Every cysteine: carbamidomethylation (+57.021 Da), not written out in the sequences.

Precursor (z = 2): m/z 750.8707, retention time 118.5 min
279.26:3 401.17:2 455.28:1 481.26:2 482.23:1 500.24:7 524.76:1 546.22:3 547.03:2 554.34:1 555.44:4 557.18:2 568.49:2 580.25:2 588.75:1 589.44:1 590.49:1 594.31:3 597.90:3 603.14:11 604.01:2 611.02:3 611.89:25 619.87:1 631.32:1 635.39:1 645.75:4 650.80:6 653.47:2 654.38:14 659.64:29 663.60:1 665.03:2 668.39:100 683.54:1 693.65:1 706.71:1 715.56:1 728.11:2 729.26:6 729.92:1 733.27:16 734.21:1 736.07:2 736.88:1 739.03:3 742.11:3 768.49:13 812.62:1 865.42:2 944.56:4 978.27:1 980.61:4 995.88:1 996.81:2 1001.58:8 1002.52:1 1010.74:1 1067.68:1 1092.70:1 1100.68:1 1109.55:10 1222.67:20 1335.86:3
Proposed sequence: DERVGPNPDELLF 99%
Mods: none | Calculated monoisotopic mass: 1499.7256 Da | Mass error: +0.8 ppm | Intensity explained: 74% | Bond coverage: 8 of 12 | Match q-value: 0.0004 | Source protein: Glyoxal reductase (yvgN, O32210) | Observed mass: 1499.727 Da
Explained peaks:
279.26 3 y2
401.17 2 unassigned
455.28 1 unassigned
481.26 2 unassigned
482.23 1 unassigned
500.24 7 b4
524.76 1 unassigned
546.22 3 unassigned
547.03 2 unassigned
554.34 1 unassigned
555.44 4 b10++
557.18 2 unassigned
568.49 2 unassigned
580.25 2 unassigned
588.75 1 unassigned
589.44 1 unassigned
590.49 1 unassigned
594.31 3 unassigned
597.90 3 unassigned
603.14 11 unassigned
604.01 2 unassigned
611.02 3 unassigned
611.89 25 b11++
619.87 1 unassigned
631.32 1 unassigned
635.39 1 unassigned
645.75 4 unassigned
650.80 6 unassigned
653.47 2 unassigned
654.38 14 b6
659.64 29 b12-H2O++
663.60 1 unassigned
665.03 2 unassigned
668.39 100 b12++
683.54 1 unassigned
693.65 1 unassigned
706.71 1 unassigned
715.56 1 unassigned
728.11 2 unassigned
729.26 6 unassigned
729.92 1 unassigned
733.27 16 y6
734.21 1 y6 13C
736.07 2 unassigned
736.88 1 unassigned
739.03 3 unassigned
742.11 3 precursor-H2O++
768.49 13 b7
812.62 1 unassigned
865.42 2 unassigned
944.56 4 y8
978.27 1 unassigned
980.61 4 b9
995.88 1 unassigned
996.81 2 unassigned
1001.58 8 y9
1002.52 1 y9 13C
1010.74 1 unassigned
1067.68 1 unassigned
1092.70 1 unassigned
1100.68 1 unassigned
1109.55 10 b10
1222.67 20 b11
1335.86 3 b12

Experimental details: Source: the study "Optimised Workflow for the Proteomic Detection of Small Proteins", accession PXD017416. Taxon: Bacillus subtilis subsp. subtilis str. 168. Sample details: strain: 168 trp+; material: cells; extract: Lys-C digest; method: LTQ Orbitrap Elite, CID. These are CID spectra. Fragment tolerance: 0.5 m/z.